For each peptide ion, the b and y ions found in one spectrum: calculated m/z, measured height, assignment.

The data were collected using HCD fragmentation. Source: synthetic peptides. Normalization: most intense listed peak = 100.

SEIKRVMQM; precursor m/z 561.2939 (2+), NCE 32
150.058|20 y1
217.082|100 b2
278.117|17 y2
307.685|3 b5^2
330.166|7 b3
357.219|3 b6^2
396.715|9 y6^2
409.157|6 y3
422.739|3 b7^2
453.257|56 y7^2
486.768|24 b8^2
517.778|11 y8^2
614.362|19 b5
664.327|45 y5
713.430|18 b6
792.422|96 y6
844.471|48 b7
905.506|77 y7
972.530|16 b8

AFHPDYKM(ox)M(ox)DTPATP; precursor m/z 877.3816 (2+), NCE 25
116.071|2 y1
217.118|6 y2
356.172|53 b3
385.208|17 y4
486.256|3 y5
568.251|4 b5
685.281|9 b11^2
699.799|3 y12^2
731.315|3 b6
733.808|3 b12^2
768.329|12 y13^2
769.326|28 b13^2
819.850|100 b14^2
1023.449|1 y9
1186.512|1 y10
1268.507|3 b10
1369.555|14 b11
1398.592|13 y12

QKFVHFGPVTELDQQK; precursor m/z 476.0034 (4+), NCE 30
147.113|15 y1
257.161|10 b2
275.171|13 y2
316.174|8 y5^2
403.230|20 y3
422.727|20 b7^2
471.253|21 b8^2
518.257|100 y4
520.787|16 b9^2
631.341|76 y5
635.833|9 b11^2
760.384|27 y6
844.446|3 b7
861.431|9 y7

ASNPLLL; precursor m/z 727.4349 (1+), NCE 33
245.186|29 y2
273.119|39 b3
370.172|100 b4
455.323|59 y4
483.256|45 b5
596.340|18 b6

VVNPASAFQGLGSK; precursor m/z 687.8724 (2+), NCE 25
147.113|6 y1
199.144|40 b2
234.145|2 y2
291.166|9 y3
313.187|49 b3
404.250|1 y4
410.240|2 b4
461.272|8 y5
481.277|4 b5
483.256|2 y10^2
531.783|63 y11^2
568.309|2 b6
588.804|92 y12^2
638.338|3 y13^2
639.346|2 b7
736.399|17 y7
807.436|15 y8
894.468|31 y9
965.505|10 y10
1062.558|100 y11
1084.579|1 b11
1176.601|38 y12
1275.669|2 y13

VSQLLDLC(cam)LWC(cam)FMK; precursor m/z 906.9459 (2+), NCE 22
147.113|17 y1
278.153|14 y2
315.166|26 b3
425.222|25 y3
428.250|45 b4
541.334|47 b5
585.252|72 y4
656.361|29 b6
749.866|4 y11^2
769.445|29 b7
771.332|50 y5
813.896|31 y12^2
857.412|14 y13^2
884.416|31 y6
929.476|18 b8
1042.560|20 b9
1044.446|76 y7
1157.530|36 y8
1228.639|24 b10
1272.557|100 y9
1385.641|47 y10
1388.670|9 b11
1498.725|16 y11
1535.739|2 b12
1666.779|4 b13

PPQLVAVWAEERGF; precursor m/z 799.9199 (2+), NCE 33
166.086|11 y1
195.113|10 b2
223.108|3 y2
323.171|42 b3
379.209|14 y3
436.255|51 b4
508.251|31 y4
535.324|42 b5
606.361|25 b6
637.294|11 y5
688.870|12 b12^2
705.429|17 b7
708.331|27 y6
717.380|5 b13^2
751.394|36 y13^2
891.509|4 b8
894.410|74 y7
962.546|3 b9
993.479|50 y8
1064.516|100 y9
1091.588|4 b10
1163.584|63 y10
1276.668|45 y11
1404.727|20 y12
1501.780|17 y13

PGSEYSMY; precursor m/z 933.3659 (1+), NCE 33
155.081|25 b2
242.114|45 b3
371.156|100 b4
534.219|30 b5
621.251|39 b6
752.292|13 b7